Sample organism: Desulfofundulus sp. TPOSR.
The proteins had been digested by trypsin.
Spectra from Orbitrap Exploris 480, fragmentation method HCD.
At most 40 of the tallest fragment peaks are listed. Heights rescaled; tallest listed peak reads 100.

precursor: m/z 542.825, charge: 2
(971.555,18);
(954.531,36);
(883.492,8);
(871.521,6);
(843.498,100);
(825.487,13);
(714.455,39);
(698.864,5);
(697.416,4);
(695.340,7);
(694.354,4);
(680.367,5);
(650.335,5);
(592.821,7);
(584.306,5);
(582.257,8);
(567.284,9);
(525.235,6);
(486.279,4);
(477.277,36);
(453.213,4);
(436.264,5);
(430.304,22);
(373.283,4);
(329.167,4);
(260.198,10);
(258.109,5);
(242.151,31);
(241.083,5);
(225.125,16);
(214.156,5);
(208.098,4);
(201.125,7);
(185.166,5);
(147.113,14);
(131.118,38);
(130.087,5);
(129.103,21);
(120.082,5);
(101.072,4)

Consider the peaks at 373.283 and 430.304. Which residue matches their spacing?
The spacing of 57.021 matches glycine (G), whose residue mass is 57.021.

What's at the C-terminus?
That is lysine (K).

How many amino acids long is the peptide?
It contains 10 residues.

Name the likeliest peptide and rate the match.
* IQEGNLGLIK (high, 99%)

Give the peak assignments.
mz,ion
101.072,imm. Q
129.103,y(1)-H2O
130.087,y(1)-NH3
147.113,y(1)
214.156,a(2)
225.125,b(2)-NH3
242.151,b(2)
258.109,int. QE
260.198,y(2)
373.283,y(3)
430.304,y(4)
477.277,y(9)-H2O²⁺
486.279,y(9)²⁺
525.235,b(5)-NH3
694.354,b(7)-H2O
695.340,b(7)-NH3
714.455,y(7)
825.487,y(8)-H2O
843.498,y(8)
954.531,y(9)-NH3
971.555,y(9)